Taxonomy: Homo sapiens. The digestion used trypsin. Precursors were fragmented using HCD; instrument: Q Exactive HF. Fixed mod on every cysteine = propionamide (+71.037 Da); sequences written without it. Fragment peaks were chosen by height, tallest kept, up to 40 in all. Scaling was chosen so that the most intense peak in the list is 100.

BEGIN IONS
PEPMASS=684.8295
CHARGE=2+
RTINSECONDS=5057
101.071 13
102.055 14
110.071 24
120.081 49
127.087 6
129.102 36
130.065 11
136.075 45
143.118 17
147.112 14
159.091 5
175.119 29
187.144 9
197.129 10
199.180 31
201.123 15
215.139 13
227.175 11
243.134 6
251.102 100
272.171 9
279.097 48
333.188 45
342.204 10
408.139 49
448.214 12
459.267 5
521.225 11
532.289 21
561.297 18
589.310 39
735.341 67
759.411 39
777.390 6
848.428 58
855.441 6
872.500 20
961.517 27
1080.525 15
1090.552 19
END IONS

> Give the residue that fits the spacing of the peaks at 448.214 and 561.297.
Taking the difference yields 113.083, in agreement with leucine or isoleucine (L/I), residue mass 113.084.

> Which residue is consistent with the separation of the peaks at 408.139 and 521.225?
The gap comes to 113.086. The residue that fits is leucine or isoleucine (L/I), residue mass 113.084.

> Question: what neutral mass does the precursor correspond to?
The m/z less the proton mass (1.00728), all multiplied by 2, is 1367.644 Da.

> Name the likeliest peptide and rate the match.
DYELLCLDGTR
Estimated confidence: 99%

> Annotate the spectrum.
- E immonium, 102.06
- Y immonium, 136.08
- y1+, 175.12
- LL-CO internal, 199.18
- EL-CO internal, 215.14
- LL internal, 227.18
- EL internal, 243.13
- a2+, 251.10
- b2+, 279.10
- y3+, 333.19
- b3+, 408.14
- y4+, 448.21
- b4+, 521.23
- y5+, 561.30
- y6+, 735.34
- y7+, 848.43
- y8+, 961.52
- y9+, 1090.55

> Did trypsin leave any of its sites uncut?
No site was missed.